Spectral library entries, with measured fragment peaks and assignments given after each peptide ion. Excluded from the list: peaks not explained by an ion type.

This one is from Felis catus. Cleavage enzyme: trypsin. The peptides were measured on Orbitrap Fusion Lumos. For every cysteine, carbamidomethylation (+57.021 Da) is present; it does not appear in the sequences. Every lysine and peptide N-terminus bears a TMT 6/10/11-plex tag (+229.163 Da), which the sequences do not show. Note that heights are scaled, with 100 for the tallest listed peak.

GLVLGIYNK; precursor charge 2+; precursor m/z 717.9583
[1148.723, 12.1] = y8
[1059.639, 12.0] = b8
[1035.641, 24.1] = y7
[945.597, 18.0] = b7
[936.573, 51.8] = y6
[823.487, 64.3] = y5
[782.533, 31.8] = b6
[766.463, 12.2] = y4
[754.540, 11.4] = a6
[709.447, 8.3] = prec-NH3^2
[669.450, 54.1] = b5
[653.382, 53.0] = y3
[612.428, 45.4] = b4
[499.344, 75.4] = b3
[490.319, 38.3] = y2
[471.349, 17.5] = a3
[400.275, 83.2] = b2
[376.276, 43.6] = y1
[372.280, 31.8] = a2
[287.191, 30.0] = b1
[230.170, 100.0] = intact tag
[136.076, 9.4] = imm Y
Match confidence: 99%

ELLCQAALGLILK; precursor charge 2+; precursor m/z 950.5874
[1541.961, 14.5] = y12
[1428.874, 15.2] = y11
[1411.814, 22.0] = b11
[1315.792, 30.3] = y10
[1298.732, 37.8] = b10
[1185.646, 38.0] = b9
[1155.765, 16.0] = y9
[1128.625, 44.0] = b8
[1027.706, 32.7] = y8
[1015.541, 85.0] = b7
[956.668, 37.3] = y7
[944.505, 69.2] = b6
[942.075, 17.7] = prec-NH3^2
[885.631, 41.5] = y6
[873.468, 48.1] = b5
[845.475, 16.0] = a5
[772.548, 64.6] = y5
[745.410, 33.0] = b4
[717.416, 18.2] = a4
[715.527, 15.6] = y4
[602.443, 37.8] = y3
[585.380, 60.3] = b3
[489.359, 58.0] = y2
[472.296, 68.4] = b2
[444.301, 16.9] = a2
[376.275, 81.6] = y1
[359.212, 66.2] = b1
[331.217, 15.1] = a1
[230.170, 100.0] = intact tag
Match confidence: 99%

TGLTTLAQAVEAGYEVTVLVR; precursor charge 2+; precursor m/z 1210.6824
[1605.874, 35.5] = b14
[1334.718, 25.4] = y12
[1202.180, 55.3] = prec-NH3^2
[1106.616, 35.3] = y10
[1086.636, 42.5] = b9
[1035.580, 31.9] = y9
[1015.599, 40.7] = b8
[887.540, 61.9] = b7
[817.507, 43.4] = b6 13C
[816.501, 41.8] = b6
[703.417, 57.1] = b5
[602.372, 39.5] = b4
[501.323, 83.6] = b3
[388.238, 38.4] = b2
[230.170, 100.0] = intact tag
[175.118, 55.7] = y1
Match confidence: 99%